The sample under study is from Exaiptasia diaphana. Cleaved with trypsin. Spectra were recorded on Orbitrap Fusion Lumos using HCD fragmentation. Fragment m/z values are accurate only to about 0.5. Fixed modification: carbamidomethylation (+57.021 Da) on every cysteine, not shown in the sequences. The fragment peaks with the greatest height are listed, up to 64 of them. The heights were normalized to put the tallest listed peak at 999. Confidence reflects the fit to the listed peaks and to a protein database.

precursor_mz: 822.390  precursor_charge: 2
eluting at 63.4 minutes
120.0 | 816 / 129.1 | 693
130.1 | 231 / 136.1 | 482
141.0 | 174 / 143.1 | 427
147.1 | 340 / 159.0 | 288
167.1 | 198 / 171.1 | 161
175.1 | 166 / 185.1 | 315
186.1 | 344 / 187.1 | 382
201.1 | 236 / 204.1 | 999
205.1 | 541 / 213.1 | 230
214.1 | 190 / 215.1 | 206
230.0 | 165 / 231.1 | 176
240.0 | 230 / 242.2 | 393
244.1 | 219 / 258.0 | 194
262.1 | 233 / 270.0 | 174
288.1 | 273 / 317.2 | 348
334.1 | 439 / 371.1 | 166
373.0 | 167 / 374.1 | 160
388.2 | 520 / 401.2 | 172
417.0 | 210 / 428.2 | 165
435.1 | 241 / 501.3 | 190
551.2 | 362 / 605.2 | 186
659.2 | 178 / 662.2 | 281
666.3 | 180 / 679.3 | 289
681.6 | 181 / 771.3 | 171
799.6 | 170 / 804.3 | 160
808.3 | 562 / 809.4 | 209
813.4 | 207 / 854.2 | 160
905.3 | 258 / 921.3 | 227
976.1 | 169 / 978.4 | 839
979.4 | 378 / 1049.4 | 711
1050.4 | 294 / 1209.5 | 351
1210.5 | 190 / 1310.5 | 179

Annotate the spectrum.
147.1 = y1 +K; 204.1 = y2 +G; 317.2 = y3 +I; 388.2 = y4 +A; 551.2 = y5 +Y; 679.3 = y6 +Q; 808.3 = y7 +E; 921.3 = y8 +L; 978.4 = y9 +G; 1049.4 = y10 +A; 1209.5 = y11 +C; 605.2 = y11^2+; 334.1 = b3 +FGE; 435.1 = b4 +T; 666.3 = b6 +CA; 129.1 = y1-H2O; 186.1 = y2-H2O; 371.1 = y4-NH3; 662.2 = y6-NH3; 187.1 = b2-H2O; 417.0 = b4-H2O; 1310.5 = y12 or b12-NH3; 813.4 = precursor-H2O^2+; 136.1 = immonium Y; 809.4 = y7 13C; 979.4 = y9 13C; 1050.4 = y10 13C; 1210.5 = y11 13C

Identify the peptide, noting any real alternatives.
FGETCAGLEQYAIGK (prob. 99%)

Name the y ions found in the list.
y1, y2, y3, y4, y5, y6, y7, y8, y9, y10 and y11.

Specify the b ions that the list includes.
b3, b4 and b6.

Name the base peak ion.
m/z: 204.1 | Ion: y2 | Description: the last 2 residues (GK), charge 1+

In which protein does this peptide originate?
T-complex protein 1 subunit theta (A0A913XV80), residues 403 to 417.